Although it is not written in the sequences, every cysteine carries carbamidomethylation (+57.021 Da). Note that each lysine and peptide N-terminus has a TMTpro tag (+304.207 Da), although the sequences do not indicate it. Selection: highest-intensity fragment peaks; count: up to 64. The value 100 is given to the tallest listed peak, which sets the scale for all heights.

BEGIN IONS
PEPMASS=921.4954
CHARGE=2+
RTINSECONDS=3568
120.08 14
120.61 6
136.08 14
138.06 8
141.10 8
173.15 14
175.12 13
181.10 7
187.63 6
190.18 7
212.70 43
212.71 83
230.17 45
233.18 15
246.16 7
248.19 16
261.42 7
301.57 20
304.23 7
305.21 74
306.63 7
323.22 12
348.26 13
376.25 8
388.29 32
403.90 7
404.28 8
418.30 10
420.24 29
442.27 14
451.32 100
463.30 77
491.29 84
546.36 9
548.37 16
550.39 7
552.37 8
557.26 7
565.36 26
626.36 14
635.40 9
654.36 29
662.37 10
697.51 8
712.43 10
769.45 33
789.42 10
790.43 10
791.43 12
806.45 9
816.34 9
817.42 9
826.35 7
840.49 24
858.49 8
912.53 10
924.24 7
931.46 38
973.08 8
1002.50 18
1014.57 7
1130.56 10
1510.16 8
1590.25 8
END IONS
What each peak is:
120.08: F immonium
136.08: Y immonium
305.21: cleaved tag
451.32: y1
463.30: a1
491.29: b1
565.36: y2
626.36: a2
654.36: b2
712.43: y3
769.45: y4
789.42: a3
817.42: b3
840.49: y5
931.46: b4
1002.50: b5
1130.56: b7
Sequence: WYYNAAGFNK (prob. 99%)
Chemical formula: C76[13C]14H126N16[15N]4O21
Theoretical neutral mass: 1840.9757 Da
Bonds covered: 9 of 9
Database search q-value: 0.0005
Neutral mass: 1840.976 Da

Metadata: Derived from Rattus norvegicus. Sample conditions: material: whole brain. Proteolytic enzyme: trypsin. MS instrument: Orbitrap Fusion | fragmentation: HCD.